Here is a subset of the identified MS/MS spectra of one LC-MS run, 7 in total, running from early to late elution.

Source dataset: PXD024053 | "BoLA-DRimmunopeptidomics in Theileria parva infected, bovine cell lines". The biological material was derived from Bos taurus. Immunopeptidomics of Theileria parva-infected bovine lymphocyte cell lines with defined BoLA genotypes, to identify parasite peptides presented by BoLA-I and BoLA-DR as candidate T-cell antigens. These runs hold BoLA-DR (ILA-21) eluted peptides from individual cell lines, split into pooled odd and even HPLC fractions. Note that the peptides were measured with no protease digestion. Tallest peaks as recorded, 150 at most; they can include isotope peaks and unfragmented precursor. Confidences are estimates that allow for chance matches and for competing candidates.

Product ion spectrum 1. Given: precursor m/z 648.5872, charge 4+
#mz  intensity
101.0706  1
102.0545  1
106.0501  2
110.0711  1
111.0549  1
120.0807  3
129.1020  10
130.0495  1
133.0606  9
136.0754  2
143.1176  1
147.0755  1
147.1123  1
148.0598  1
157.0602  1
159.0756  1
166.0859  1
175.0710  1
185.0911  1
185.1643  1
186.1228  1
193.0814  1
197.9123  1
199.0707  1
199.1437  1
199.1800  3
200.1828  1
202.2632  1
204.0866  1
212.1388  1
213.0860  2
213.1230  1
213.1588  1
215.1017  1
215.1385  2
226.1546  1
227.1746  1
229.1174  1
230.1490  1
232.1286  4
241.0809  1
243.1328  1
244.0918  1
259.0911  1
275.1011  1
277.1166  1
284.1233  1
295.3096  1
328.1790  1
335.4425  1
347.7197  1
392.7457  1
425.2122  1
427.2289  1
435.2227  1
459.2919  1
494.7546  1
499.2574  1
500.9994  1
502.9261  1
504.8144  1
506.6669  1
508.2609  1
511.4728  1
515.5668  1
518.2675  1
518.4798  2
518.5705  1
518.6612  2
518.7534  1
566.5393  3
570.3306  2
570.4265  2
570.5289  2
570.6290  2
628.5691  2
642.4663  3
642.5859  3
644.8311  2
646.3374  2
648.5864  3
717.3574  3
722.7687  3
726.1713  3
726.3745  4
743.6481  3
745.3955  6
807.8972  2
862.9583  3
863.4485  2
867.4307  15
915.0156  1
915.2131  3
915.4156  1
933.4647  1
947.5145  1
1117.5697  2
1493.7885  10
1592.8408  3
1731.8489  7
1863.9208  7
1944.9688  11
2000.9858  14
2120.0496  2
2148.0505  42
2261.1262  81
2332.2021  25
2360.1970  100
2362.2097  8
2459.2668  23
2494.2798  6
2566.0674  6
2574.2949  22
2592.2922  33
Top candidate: PDAPSRKDPKYREWHHFLVVN - very likely, 90%
Modifications: none | Molecular formula: C119H175N35O31 | Monoisotopic mass: 2590.3193 Da | Bond coverage: 10 of 20
Interpreted peaks: y1 133.0606, y2 232.1286, y13^2 862.9583, y20 2494.2798, b2 213.0860, b3 284.1233, b8 867.4307, b15 1863.9208, b16 2000.9858, b17 2148.0505, b18 2261.1262, b19 2360.1970, b20 2459.2668, y2-NH3 215.1017, y19-NH3 2362.2097, b8-H2O^2 425.2122, a2 185.0911, a17 2120.0496, a19 2332.2021, precursor^4 648.5864, internal LV-CO 185.1643, internal VV 199.1437, internal LV 213.1588, internal PK 226.1546, imm E 102.0545, imm H 110.0711, imm F 120.0807, imm Y 136.0754

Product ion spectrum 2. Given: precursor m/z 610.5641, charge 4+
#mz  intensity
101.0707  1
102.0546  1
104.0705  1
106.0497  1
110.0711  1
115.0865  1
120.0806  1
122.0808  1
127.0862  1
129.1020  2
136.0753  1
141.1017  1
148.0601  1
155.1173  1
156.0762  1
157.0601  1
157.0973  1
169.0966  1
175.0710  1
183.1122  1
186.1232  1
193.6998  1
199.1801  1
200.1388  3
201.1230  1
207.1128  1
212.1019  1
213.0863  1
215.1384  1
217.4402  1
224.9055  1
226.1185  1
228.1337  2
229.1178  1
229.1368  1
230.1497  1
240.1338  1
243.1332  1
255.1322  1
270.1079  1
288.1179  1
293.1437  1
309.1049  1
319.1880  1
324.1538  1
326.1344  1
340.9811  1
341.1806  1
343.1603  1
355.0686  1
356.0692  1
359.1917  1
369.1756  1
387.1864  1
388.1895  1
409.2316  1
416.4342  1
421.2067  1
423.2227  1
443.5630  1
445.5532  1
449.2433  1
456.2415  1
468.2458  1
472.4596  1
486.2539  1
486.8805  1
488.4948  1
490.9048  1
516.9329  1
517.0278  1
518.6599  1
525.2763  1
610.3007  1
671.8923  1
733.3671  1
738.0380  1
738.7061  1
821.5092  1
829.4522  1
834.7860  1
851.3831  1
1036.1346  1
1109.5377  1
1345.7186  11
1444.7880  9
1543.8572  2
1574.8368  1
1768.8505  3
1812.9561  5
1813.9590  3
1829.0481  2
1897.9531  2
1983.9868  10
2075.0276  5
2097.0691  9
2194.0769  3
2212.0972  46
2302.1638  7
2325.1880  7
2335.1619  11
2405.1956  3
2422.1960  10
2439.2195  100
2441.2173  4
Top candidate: NLDLSKFRMPQPSSGRESPRH - very likely, 90%
Modifications: none | Molecular formula: C103H167N35O32S | Monoisotopic mass: 2438.2237 Da | Bond coverage: 9 of 20
Interpreted peaks: y1 156.0762, y3 409.2316, y10 1109.5377, y12^3 445.5532, y15 1768.8505, y17 1983.9868, y18 2097.0691, y19 2212.0972, y19^3 738.0380, y20 2325.1880, b2 228.1337, b3 343.1603, b4 456.2415, y19-H2O 2194.0769, b3-NH3 326.1344, a2 200.1388, precursor 2439.2195, internal SSGR 388.1895, imm Q 101.0707, imm E 102.0546, imm H 110.0711, imm F 120.0806, b2 isotope 229.1368

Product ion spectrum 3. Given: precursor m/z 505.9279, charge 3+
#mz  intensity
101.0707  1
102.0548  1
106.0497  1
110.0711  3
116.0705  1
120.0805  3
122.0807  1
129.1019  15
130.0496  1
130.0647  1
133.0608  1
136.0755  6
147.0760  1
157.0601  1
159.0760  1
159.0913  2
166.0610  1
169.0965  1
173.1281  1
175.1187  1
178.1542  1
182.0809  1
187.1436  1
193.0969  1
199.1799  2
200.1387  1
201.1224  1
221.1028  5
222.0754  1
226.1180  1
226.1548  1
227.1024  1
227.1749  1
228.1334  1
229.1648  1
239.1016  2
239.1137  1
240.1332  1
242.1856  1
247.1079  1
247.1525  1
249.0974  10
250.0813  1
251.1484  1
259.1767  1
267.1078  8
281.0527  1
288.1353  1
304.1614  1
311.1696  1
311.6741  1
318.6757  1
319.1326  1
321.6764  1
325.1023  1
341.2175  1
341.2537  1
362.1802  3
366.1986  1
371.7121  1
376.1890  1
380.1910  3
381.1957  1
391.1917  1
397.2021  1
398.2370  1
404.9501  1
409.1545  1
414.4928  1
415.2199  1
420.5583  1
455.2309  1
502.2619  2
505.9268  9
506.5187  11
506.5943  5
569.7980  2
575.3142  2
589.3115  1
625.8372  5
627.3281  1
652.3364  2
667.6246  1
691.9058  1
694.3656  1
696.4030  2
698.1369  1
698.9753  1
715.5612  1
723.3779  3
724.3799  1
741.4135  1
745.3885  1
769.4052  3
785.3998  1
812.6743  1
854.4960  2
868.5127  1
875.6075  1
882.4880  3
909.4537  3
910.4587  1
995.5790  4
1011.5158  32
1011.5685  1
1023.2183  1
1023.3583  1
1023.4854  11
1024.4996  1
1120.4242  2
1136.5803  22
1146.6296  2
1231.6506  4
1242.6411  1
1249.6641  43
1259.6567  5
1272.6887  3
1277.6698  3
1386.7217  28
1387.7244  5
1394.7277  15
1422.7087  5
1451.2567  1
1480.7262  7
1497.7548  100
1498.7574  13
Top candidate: EHLLNWARKEYG - near certain, 99%
Modifications: none | Molecular formula: C69H102N20O19 | Monoisotopic mass: 1514.7630 Da | Bond coverage: 7 of 11
Interpreted peaks: y2 239.1016, y5 652.3364, y6 723.3779, y7 909.4537, y7^2 455.2309, y9 1136.5803, y10 1249.6641, y11 1386.7217, b2 267.1078, b3 380.1910, b5^2 304.1614, b6^2 397.2021, b10 1277.6698, y10-H2O 1231.6506, b2-H2O 249.0974, b3-H2O 362.1802, b5-H2O 589.3115, b8-NH3^2 502.2619, b10-H2O 1259.6567, a1 102.0548, a2 239.1137, precursor^3 505.9268, internal LL-CO 199.1799, internal LN-CO 200.1387, internal LL 227.1749, internal LN 228.1334, internal HL 251.1484, internal LLN 341.2175, imm H 110.0711, imm Y 136.0755, imm W 159.0913, b3 isotope 381.1957, y6 isotope 724.3799, y7 isotope 910.4587, y11 isotope 1387.7244

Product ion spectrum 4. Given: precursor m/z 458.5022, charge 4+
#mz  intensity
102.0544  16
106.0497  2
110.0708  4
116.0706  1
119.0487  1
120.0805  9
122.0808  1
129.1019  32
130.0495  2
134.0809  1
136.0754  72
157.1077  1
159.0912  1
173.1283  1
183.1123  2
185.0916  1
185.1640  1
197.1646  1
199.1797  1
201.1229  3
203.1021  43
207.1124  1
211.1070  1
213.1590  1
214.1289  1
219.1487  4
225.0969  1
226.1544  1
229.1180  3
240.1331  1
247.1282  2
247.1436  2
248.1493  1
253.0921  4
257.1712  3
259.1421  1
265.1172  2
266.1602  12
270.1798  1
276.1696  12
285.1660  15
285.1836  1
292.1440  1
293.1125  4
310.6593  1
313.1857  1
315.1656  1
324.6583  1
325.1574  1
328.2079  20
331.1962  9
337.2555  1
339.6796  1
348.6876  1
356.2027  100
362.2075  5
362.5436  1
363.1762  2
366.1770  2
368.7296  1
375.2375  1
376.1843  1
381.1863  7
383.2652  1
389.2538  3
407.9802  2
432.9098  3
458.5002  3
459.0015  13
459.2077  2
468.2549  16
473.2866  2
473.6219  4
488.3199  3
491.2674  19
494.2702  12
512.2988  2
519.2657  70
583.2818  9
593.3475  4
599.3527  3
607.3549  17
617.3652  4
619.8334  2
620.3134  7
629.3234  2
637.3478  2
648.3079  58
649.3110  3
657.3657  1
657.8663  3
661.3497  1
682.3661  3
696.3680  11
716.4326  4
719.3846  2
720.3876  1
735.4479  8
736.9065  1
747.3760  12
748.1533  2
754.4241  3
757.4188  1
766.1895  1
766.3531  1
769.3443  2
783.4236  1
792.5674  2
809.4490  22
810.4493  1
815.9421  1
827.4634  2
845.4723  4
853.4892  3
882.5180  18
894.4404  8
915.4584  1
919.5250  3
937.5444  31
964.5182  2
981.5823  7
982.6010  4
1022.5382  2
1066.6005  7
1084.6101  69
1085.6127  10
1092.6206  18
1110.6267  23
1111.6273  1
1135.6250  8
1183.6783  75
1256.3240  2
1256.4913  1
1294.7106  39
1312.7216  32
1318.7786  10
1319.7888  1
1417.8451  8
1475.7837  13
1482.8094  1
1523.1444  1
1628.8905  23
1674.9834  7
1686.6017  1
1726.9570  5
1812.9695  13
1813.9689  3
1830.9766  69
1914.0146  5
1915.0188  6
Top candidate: RGAAYEVFKIIDHKPS - near certain, 99%
Modifications: none | Molecular formula: C84H131N23O23 | Monoisotopic mass: 1829.9788 Da | Bond coverage: 14 of 15
Interpreted peaks: y1 106.0497, y2 203.1021, y3 331.1962, y4 468.2549, y5 583.2818, y5^2 292.1440, y6 696.3680, y6^2 348.6876, y7 809.4490, y8 937.5444, y8^3 313.1857, y9 1084.6101, y9^3 362.2075, y10 1183.6783, y11 1312.7216, y12 1475.7837, b2 214.1289, b3 285.1660, b4 356.2027, b5 519.2657, b6 648.3079, b6^2 324.6583, b7 747.3760, b8 894.4404, b9 1022.5382, b10 1135.6250, b12^2 682.3661, b14 1628.8905, y2-H2O 185.0916, y6-H2O^2 339.6796, y8-H2O 919.5250, y9-H2O 1066.6005, y11-H2O 1294.7106, b3-H2O^2 134.0809, a3 257.1712, a4 328.2079, a5 491.2674, a6 620.3134, a7 719.3846, precursor^4 458.5002, precursor 1830.9766, internal EV-CO 201.1229, internal EV-H2O 211.1070, internal VF-CO 219.1487, internal DH-CO 225.0969, internal KP 226.1544, internal EV 229.1180, internal VF 247.1436, internal DH 253.0921, internal YE-CO 265.1172, internal HK 266.1602, internal FK 276.1696, internal YE 293.1125, internal IDH 366.1770, internal VFK 375.2375, internal EVF 376.1843, internal DHK 381.1863, internal FKI 389.2538, internal VFKI 488.3199, internal IDHK 494.2702, imm E 102.0544, imm H 110.0708, imm F 120.0805, imm Y 136.0754, y9^3 isotope 362.5436, b6 isotope 649.3110, a7 isotope 720.3876, y7 isotope 810.4493, y9 isotope 1085.6127

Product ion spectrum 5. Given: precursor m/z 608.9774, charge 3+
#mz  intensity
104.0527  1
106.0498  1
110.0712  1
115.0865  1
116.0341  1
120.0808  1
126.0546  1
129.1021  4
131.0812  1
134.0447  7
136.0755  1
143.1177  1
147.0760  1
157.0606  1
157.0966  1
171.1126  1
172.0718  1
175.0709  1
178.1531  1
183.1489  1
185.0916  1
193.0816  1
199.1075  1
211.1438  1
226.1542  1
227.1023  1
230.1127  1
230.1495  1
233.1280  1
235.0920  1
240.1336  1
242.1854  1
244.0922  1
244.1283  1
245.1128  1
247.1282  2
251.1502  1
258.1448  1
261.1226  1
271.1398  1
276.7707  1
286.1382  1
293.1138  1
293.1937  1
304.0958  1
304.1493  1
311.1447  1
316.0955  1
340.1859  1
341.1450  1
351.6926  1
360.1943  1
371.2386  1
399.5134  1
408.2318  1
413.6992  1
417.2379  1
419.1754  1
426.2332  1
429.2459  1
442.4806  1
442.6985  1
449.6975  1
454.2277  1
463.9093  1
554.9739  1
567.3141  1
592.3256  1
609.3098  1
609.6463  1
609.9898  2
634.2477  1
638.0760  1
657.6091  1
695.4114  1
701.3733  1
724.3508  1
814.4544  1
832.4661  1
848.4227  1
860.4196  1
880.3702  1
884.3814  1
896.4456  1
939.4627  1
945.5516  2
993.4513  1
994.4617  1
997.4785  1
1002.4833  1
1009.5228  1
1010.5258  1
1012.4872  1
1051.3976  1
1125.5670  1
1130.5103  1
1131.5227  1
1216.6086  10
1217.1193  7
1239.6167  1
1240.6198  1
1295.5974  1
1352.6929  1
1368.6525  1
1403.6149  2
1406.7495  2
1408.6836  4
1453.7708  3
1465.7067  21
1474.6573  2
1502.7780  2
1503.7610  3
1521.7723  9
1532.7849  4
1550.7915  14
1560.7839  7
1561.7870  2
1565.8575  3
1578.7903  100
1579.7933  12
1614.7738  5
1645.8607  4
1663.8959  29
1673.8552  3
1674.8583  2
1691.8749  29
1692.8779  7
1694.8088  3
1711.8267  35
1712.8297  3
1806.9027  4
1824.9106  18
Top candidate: LPENLKHLKDSMDGLD - very likely, 90%
Modifications: none | Molecular formula: C78H129N21O27S | Monoisotopic mass: 1823.9087 Da | Bond coverage: 12 of 15
Interpreted peaks: y1 134.0447, y2 247.1282, y3 304.1493, y4 419.1754, y8 880.3702, y9 993.4513, y10 1130.5103, y14 1614.7738, y15 1711.8267, b2 211.1438, b3 340.1859, b4 454.2277, b5 567.3141, b6 695.4114, b7 832.4661, b8 945.5516, b12 1406.7495, b13 1521.7723, b14 1578.7903, b15 1691.8749, y1-H2O 116.0341, y3-H2O 286.1382, y15-NH3 1694.8088, b7-H2O 814.4544, b13-H2O 1503.7610, b14-H2O 1560.7839, b15-H2O 1673.8552, a2 183.1489, a4 426.2332, a14 1550.7915, precursor 1824.9106, internal GL-CO 143.1177, internal GL 171.1126, internal PE-CO 199.1075, internal PE 227.1023, internal LK 242.1854, internal EN 244.0922, internal KD 244.1283, internal HL 251.1502, internal MDG 304.0958, internal PEN 341.1450, imm M 104.0527, imm H 110.0712, y9 isotope 994.4617, y10 isotope 1131.5227, b14-H2O isotope 1561.7870, b14 isotope 1579.7933, b15-H2O isotope 1674.8583, b15 isotope 1692.8779, y15 isotope 1712.8297

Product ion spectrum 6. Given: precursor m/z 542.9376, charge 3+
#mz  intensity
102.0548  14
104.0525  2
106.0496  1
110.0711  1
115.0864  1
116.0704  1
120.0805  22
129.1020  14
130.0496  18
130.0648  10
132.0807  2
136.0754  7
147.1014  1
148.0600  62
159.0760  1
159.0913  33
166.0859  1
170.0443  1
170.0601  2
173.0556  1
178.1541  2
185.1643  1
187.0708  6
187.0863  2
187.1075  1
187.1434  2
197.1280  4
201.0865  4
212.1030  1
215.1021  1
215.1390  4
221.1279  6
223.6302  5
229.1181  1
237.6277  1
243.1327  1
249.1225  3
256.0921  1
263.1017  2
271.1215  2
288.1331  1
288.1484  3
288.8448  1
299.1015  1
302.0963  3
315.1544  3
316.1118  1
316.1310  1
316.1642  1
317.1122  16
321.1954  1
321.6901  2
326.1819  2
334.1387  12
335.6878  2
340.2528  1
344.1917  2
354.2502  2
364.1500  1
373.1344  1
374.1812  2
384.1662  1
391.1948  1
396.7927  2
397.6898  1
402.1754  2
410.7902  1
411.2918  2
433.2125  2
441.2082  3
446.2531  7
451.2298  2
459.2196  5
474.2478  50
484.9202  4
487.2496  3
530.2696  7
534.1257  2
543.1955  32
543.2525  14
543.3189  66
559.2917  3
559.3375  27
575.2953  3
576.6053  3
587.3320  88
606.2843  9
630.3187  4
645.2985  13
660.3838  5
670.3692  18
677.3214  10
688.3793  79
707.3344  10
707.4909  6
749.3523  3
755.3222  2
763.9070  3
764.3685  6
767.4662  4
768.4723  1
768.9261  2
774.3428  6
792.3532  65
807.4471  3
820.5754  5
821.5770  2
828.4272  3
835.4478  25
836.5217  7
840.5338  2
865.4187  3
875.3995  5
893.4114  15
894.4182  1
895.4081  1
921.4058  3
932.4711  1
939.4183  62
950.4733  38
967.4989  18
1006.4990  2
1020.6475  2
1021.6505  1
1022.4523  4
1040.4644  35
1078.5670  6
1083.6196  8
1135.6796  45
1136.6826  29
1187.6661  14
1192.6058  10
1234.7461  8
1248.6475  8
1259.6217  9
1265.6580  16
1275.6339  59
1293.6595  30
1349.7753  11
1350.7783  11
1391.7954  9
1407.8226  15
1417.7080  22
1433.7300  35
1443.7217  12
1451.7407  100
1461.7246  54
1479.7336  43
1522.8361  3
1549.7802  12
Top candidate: MRSVITFDKGGTWE - near certain, 99%
Modifications: none | Molecular formula: C72H111N19O22S | Monoisotopic mass: 1625.7872 Da | Bond coverage: 10 of 13
Interpreted peaks: y1 148.0600, y2 334.1387, y6 677.3214, y7 792.3532, y8 939.4183, y9 1040.4644, b2 288.1484, b4 474.2478, b4^2 237.6277, b5 587.3320, b6 688.3793, b7 835.4478, b8 950.4733, b9 1078.5670, b11 1192.6058, b12 1293.6595, b13 1479.7336, y1-H2O 130.0496, y2-H2O 316.1310, y7-H2O 774.3428, y8-H2O 921.4058, y9-H2O 1022.4523, b2-NH3 271.1215, b6-H2O 670.3692, b6-H2O^2 335.6878, b8-H2O 932.4711, b10-H2O^2 559.2917, b13-H2O 1461.7246, a4 446.2531, a5 559.3375, a6 660.3838, a7 807.4471, a12 1265.6580, a13 1451.7407, internal GT 159.0760, internal SV 187.1075, internal IT-CO 187.1434, internal IT-H2O 197.1280, internal IT 215.1390, internal TF-CO 221.1279, internal TF 249.1225, internal FD 263.1017, internal TW 288.1331, internal KGGT 344.1917, internal TFD 364.1500, internal FDK 391.1948, internal GGTW 402.1754, imm E 102.0548, imm M 104.0525, imm F 120.0805, imm W 159.0913
Likely interfering peptide: RKPLVIIAEDVDGEA (3+), giving b6 707.4909, b7 820.5754, b9 1020.6475, b10 1135.6796, b11 1234.7461, b12 1349.7753

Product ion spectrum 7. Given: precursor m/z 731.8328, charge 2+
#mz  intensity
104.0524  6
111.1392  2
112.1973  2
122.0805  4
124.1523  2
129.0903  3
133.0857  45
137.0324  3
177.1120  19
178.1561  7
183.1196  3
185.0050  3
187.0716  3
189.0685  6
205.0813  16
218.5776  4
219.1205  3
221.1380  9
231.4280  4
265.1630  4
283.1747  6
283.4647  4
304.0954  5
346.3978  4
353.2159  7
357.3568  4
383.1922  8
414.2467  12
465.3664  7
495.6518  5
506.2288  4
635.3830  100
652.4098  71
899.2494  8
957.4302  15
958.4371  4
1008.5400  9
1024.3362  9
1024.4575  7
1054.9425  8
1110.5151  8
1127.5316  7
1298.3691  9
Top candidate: GPIDINMSEIGMDA - very likely, 90%
Modifications: none | Molecular formula: C60H99N15O23S2 | Monoisotopic mass: 1461.6480 Da | Bond coverage: 4 of 13
Interpreted peaks: y2 205.0813, y5 506.2288, b4 383.1922, b9 957.4302, b11 1127.5316, y2-H2O 187.0716, b11-NH3 1110.5151, imm M 104.0524, b9 isotope 958.4371